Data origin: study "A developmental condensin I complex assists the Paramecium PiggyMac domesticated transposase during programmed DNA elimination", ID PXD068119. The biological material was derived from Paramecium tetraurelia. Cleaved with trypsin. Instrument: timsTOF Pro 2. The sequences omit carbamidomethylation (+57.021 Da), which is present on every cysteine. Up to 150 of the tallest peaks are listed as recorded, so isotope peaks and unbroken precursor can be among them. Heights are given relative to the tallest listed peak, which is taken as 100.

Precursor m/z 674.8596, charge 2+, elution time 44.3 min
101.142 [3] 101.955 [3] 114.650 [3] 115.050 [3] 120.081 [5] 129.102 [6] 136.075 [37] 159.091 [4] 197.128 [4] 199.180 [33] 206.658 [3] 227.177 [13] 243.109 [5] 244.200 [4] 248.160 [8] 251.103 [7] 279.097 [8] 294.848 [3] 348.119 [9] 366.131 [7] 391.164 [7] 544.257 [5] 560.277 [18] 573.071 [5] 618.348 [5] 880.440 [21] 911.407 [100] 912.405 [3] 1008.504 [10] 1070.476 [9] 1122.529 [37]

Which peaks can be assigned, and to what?
- y2+, 248.160
- y5+, 618.348
- y7+, 880.440
- y8+, 1008.504
- y9+, 1122.529
- b2+, 227.177
- y1-H2O+, 129.102
- a2+, 199.180
- int. QFD, 391.164
- immonium F, 120.081

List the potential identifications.
IINQFDQEITK
Estimated confidence: 99%